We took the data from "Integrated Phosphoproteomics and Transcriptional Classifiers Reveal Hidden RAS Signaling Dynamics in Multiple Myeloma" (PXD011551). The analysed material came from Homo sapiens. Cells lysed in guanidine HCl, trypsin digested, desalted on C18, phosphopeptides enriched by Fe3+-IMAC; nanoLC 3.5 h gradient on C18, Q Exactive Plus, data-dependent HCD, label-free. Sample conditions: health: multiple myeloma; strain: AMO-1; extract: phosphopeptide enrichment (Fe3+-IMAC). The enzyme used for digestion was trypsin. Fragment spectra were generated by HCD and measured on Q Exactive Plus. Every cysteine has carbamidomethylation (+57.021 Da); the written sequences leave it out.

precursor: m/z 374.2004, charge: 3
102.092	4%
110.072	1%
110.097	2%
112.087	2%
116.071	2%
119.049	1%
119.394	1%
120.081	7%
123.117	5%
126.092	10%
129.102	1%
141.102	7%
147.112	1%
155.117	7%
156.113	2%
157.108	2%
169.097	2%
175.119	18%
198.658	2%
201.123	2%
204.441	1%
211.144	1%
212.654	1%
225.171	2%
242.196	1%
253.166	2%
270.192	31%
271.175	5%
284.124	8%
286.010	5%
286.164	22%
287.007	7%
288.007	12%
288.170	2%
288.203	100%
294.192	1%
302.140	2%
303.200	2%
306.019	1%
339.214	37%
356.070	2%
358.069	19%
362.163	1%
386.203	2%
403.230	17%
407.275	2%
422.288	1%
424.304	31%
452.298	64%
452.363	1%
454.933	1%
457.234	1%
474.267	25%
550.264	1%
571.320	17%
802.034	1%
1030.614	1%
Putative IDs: {"RLS(ph)LPADIR": "99%"}
Chemical formula: C45H82N15O16P
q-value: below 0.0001
Precursor neutral mass: 1119.579 Da
Residues the ladder does not order: R1-L2, S3-L4
Fragment annotation:
112.087	imm R-NH3
141.102	int(PA-CO)
157.108	y1-H2O+
169.097	int(PA)
175.119	y1+
211.144	int(LP)
242.196	a2+
253.166	b2-NH3+
270.192	b2+
271.175	y2-NH3+
284.124	int(PAD)
286.164	y5++
288.203	y2+
339.214	b3-H3PO4+
386.203	y3-NH3+
403.230	y3+
452.298	b4-H3PO4+
474.267	y4+
571.320	y5+